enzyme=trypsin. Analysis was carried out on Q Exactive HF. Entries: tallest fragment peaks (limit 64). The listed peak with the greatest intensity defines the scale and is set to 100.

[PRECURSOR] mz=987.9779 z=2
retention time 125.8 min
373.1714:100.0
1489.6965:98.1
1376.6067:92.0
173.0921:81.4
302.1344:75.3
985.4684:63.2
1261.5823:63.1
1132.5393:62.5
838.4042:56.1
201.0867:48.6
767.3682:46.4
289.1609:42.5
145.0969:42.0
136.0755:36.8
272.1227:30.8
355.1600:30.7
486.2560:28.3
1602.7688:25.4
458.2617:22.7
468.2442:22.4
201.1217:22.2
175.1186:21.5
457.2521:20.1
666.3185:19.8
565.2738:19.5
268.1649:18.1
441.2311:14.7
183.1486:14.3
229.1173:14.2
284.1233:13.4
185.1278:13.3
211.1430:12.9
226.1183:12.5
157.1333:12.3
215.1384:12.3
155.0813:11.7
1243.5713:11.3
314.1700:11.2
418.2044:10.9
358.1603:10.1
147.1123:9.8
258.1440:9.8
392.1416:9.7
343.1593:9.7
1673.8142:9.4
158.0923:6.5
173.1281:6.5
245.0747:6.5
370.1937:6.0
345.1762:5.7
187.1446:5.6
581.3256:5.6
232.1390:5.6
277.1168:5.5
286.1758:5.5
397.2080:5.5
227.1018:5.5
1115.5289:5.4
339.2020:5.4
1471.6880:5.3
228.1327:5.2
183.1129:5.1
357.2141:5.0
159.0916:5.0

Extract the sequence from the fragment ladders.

The precursor's neutral mass is 1973.941 Da, given m/z 987.9779 and charge 2+.

Starting from water plus a proton (19.018), the y series reads from the C-terminus:
y1 175.1186: +156.1008 = R
y2 232.1390: +57.0204 = G
y3 289.1609: +57.0219 = G
y4 418.2044: +129.0435 = E
y5 565.2738: +147.0694 = F
y6 666.3185: +101.0447 = T
y7 767.3682: +101.0497 = T
y8 838.4042: +71.0360 = A
y9 985.4684: +147.0642 = F
y10 1132.5393: +147.0709 = F
y11 1261.5823: +129.0430 = E
y12 1376.6067: +115.0244 = D
y13 1489.6965: +113.0898 = L/I
y14 1602.7688: +113.0723 = L/I
y15 1673.8142: +71.0454 = A
From the last y ion up to MH+: 301.13 = a stretch that the mass alone does not identify

Take a proton (1.007) as the start and read the b series from the N-terminus:
b2 173.0921: +172.0848 = possibly A + T
b3 302.1344: +129.0423 = E
b4 373.1714: +71.0370 = A
b5 486.2560: +113.0846 = L/I

So far the sequence reads [172.0848 Da]EALLDEFFATTFEGGR, with masses in place of the unread parts. I and L are not distinguished.

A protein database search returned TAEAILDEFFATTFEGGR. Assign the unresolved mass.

TA weighs 172.085, for the gap of 172.0848.
Peptide mass: 1973.937 Da (calculated).

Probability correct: 0.99
Peak labels: 145.0969 a2, 155.0813 b2-H2O, 157.1333 internal AI-CO, 158.0923 y1-NH3, 173.0921 b2, 175.1186 y1, 185.1278 internal AI, 201.0867 internal AE, 201.1217 internal LD-CO, 229.1173 internal LD, 232.1390 y2, 245.0747 internal DE, 272.1227 internal AEA, 277.1168 internal EF, 284.1233 b3-H2O, 289.1609 y3, 302.1344 b3, 314.1700 internal EAI, 345.1762 a4, 355.1600 b4-H2O, 358.1603 internal LDE, 373.1714 b4, 392.1416 internal DEF, 418.2044 y4, 458.2617 a5, 468.2442 b5-H2O, 486.2560 b5, 565.2738 y5, 581.3256 b6-H2O, 666.3185 y6, 767.3682 y7, 838.4042 y8, 985.4684 y9, 1132.5393 y10, 1243.5713 y11-H2O, 1261.5823 y11, 1376.6067 y12, 1471.6880 y13-H2O, 1489.6965 y13, 1602.7688 y14, 1673.8142 y15